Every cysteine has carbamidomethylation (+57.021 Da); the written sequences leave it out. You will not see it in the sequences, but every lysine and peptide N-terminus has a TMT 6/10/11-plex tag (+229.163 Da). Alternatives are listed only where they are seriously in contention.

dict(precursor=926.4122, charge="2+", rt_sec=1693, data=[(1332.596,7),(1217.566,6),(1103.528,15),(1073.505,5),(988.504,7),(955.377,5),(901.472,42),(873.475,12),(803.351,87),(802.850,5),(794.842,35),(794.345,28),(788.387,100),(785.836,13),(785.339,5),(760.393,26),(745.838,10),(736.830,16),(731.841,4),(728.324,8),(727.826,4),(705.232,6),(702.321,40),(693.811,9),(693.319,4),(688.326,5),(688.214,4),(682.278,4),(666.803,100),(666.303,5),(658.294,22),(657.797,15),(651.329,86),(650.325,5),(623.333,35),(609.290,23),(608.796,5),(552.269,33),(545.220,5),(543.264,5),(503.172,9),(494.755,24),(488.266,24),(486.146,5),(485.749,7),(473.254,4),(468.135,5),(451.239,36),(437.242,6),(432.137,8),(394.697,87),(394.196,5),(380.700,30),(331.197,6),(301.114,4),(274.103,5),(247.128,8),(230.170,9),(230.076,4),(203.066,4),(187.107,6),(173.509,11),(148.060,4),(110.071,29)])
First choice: GSNYHLSDNDASDVE
Chance of being right: 0.99
Competing matches: -
Modifications: only the fixed ones; Theoretical neutral mass: 1850.8122 Da; Share of listed intensity explained: 75%; Bonds covered: 12 of 14; From protein: Proton myo-inositol cotransporter (SLC2A13, Q96QE2); Position in protein: 634-648; Protein's organism: Homo sapiens
Identified fragments:
110.071 → imm H
148.060 → y1
203.066 → internal SD
230.076 → internal DN
230.170 → tag ion
247.128 → y2
274.103 → internal DAS
301.114 → internal NDA
432.137 → internal SDND
485.749 → b7-H2O²⁺
488.266 → b3
494.755 → b7²⁺
543.264 → b8-H2O²⁺
552.269 → b8²⁺
609.290 → b9²⁺
623.333 → a4
651.329 → b4
657.797 → b10-H2O²⁺
658.294 → b10-NH3²⁺
666.803 → b10²⁺
693.319 → b11-H2O²⁺
693.811 → b11-NH3²⁺
702.321 → b11²⁺
736.830 → b12-H2O²⁺
745.838 → b12²⁺
760.393 → a5
788.387 → b5
794.345 → b13-H2O²⁺
794.842 → b13-NH3²⁺
803.351 → b13²⁺
873.475 → a6
901.472 → b6
988.504 → b7
1103.528 → b8
1217.566 → b9
1332.596 → b10

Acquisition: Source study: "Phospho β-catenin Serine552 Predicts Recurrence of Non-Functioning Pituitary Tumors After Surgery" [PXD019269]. The sample originates from Homo sapiens. Experimental condition: material: pituitary tumour tissue; clinical group: non-functioning pituitary tumour; extract: TiO2 phosphopeptide enrichment; tmt channels: non-invasive/non-recurrent (126), invasive (127, 129), recurrent (130); fraction: bRPLC fraction 5. Proteins were digested with trypsin. Spectra were acquired by HCD fragmentation; the instrument was LTQ Orbitrap.